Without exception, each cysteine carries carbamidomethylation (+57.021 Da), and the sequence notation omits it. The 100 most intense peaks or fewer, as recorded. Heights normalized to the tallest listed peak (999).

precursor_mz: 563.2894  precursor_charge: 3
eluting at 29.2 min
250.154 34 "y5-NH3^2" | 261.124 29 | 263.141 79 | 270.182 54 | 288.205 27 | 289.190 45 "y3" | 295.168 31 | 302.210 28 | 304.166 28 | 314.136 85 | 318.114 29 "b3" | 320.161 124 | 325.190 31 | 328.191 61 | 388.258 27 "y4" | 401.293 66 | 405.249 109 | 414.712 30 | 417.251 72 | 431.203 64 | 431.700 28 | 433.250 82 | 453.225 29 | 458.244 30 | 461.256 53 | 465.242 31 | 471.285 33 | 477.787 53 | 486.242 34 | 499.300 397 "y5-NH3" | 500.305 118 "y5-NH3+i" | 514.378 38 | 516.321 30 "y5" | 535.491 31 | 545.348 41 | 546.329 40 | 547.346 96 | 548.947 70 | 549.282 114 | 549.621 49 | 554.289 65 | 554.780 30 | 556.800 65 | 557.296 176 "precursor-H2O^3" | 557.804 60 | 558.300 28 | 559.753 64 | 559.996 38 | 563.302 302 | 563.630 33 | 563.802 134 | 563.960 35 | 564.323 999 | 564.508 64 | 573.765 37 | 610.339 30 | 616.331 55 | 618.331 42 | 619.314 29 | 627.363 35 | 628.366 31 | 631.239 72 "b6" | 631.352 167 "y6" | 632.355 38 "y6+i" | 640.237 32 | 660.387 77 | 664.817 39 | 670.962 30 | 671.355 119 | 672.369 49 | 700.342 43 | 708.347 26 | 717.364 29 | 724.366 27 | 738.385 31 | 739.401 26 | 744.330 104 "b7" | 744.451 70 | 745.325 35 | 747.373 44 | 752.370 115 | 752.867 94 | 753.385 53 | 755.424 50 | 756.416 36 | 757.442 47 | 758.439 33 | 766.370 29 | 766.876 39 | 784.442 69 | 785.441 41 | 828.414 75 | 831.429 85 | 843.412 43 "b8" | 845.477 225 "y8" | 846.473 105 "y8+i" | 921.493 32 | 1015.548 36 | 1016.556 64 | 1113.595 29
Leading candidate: MADPTDLVTLDQVAAK
Confidence: almost certain, 99%
Modified residues: none | Elemental formula: C72H122N18O26S | Theoretical neutral mass: 1686.8498 Da | Precursor mass error: -2.1 ppm | Matched intensity: 22% | Backbone bonds with an ion: 8 of 15 | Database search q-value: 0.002 | Protein match: General secretory system II protein E, N-terminal domain protein (MXAN_1090, Q1DDC3) | Species: Myxococcus xanthus | Peptide ends: one end was not made by the enzyme | Order not fixed by the main ion series: M1-D3, P4-D6, T9-L10, A14-K16

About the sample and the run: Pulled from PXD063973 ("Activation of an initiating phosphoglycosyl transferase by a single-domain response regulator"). The sample is from Myxococcus xanthus DK 1622. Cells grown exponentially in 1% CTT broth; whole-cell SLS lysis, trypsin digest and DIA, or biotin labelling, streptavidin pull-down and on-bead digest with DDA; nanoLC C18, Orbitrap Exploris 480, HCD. The enzyme used for digestion was trypsin. Instrument: Orbitrap Exploris 480 (fragmentation by HCD).